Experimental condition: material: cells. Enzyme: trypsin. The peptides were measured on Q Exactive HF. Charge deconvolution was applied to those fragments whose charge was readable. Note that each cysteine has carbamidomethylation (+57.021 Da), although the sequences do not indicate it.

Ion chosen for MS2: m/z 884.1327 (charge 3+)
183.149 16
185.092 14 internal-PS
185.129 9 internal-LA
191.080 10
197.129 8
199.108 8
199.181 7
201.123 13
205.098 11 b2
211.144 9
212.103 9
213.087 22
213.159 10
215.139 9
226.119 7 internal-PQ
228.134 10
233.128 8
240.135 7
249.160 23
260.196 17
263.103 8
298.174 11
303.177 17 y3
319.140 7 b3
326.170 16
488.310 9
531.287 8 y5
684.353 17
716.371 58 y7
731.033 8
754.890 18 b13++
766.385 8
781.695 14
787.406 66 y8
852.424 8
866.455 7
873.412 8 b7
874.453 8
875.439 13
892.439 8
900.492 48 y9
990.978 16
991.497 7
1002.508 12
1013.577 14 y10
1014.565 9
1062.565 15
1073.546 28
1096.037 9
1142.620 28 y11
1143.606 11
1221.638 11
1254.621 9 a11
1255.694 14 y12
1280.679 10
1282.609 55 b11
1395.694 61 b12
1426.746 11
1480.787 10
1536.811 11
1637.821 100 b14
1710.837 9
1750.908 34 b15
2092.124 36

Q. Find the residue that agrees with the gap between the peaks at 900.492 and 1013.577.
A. Delta = 113.085; match: leucine or isoleucine (L/I) (residue mass 113.084).

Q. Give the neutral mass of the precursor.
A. It comes to 2649.376 Da, via (m/z − 1.00728) × 3.

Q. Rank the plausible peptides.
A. GFNFHNRPSPQLLEILAGQLDAGR (almost certain)